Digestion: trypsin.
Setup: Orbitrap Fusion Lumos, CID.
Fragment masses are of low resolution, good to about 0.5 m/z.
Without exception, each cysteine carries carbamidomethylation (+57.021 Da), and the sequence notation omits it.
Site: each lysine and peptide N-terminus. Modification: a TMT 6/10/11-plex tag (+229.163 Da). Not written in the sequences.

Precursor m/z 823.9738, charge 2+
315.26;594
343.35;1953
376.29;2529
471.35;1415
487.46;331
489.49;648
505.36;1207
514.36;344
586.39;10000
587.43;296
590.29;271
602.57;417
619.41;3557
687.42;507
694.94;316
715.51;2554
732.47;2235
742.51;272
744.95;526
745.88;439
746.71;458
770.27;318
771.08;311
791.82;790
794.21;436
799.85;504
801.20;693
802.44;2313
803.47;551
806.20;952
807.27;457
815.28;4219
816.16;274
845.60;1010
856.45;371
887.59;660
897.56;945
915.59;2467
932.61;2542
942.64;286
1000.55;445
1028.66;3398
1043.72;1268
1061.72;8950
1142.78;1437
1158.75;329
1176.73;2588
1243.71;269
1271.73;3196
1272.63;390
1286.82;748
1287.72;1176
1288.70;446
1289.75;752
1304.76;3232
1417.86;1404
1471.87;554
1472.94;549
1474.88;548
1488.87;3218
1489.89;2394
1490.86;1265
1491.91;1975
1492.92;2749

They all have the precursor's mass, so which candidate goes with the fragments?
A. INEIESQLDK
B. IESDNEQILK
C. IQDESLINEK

(C)

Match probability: 0.99
Peak labels:
b(3) 586.39
y(7) 1061.72
precursor-18^2 815.28
y(3) 619.41
b(7) 1028.66
y(9) 1304.76
b(9) 1271.73
y(8) 1176.73
b(4) or y(4)-17 715.51
y(6) 932.61
y(1) 376.29
b(6) 915.59
b(5) 802.44
y(4) 732.47
b(1) 343.35
b(8) 1142.78
b(2) 471.35
y(7)-18 1043.72
y(2) 505.36
y(9)-17 1287.72
y(5) 845.60
b(6)-18 897.56
y(9)-18 1286.82
a(6) 887.59
a(1) 315.26
b(5) 13C 803.47
a(4) 687.42
y(9)-17 13C 1288.70
a(7) 1000.55
b(9) 13C 1272.63
y(2)-18 487.46
y(8)-18 1158.75
b(3) 13C 587.43
a(9) 1243.71